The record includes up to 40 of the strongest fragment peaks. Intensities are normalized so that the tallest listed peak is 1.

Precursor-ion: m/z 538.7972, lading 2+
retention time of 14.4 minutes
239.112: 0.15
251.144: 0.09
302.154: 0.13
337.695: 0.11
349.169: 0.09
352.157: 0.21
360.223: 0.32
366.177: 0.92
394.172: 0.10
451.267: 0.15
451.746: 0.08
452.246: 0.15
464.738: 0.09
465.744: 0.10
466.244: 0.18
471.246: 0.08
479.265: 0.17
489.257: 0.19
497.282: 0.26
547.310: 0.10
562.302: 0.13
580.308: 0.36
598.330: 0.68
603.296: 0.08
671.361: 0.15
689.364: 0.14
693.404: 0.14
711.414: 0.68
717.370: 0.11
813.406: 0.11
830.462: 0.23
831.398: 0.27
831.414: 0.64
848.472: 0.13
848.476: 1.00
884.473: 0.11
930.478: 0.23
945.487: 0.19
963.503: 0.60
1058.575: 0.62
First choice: LDHLTHNVK - 0.99
Chemical formula: C47H77N15O14; Theoretical neutral mass: 1075.5774 Da; Mass error: +2.2 ppm; Share of listed intensity explained: 65%; Backbone bonds with an ion: 8 of 8; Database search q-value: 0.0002; Protein: 4-hydroxyphenylpyruvate dioxygenase (CCNA_02616, A0A0H3CB33); Position in protein: 162-170; Cleavage: one end was not made by the enzyme; Residues whose order the peaks leave open: none
Marked peaks:
360.223: y3
497.282: y4
598.330: y5
711.414: y6
848.472: y7
963.503: y8
366.177: b3
479.265: b4
580.308: b5
717.370: b6
831.414: b7
930.478: b8
465.744: b8 2+
693.404: y6-H2O
830.462: y7-H2O
945.487: y8-H2O
562.302: b5-H2O
813.406: b7-H2O
451.267: a4
239.112: internal TH
466.244: internal LTHN
489.257: internal HLTH

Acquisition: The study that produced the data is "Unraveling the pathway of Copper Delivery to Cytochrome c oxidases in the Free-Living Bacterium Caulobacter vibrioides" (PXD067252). Species sampled: Caulobacter vibrioides NA1000. Recorded for this sample: strain: NA1000; material: whole cells. Digestion of the proteins employed trypsin. Instrument used: timsTOF Pro.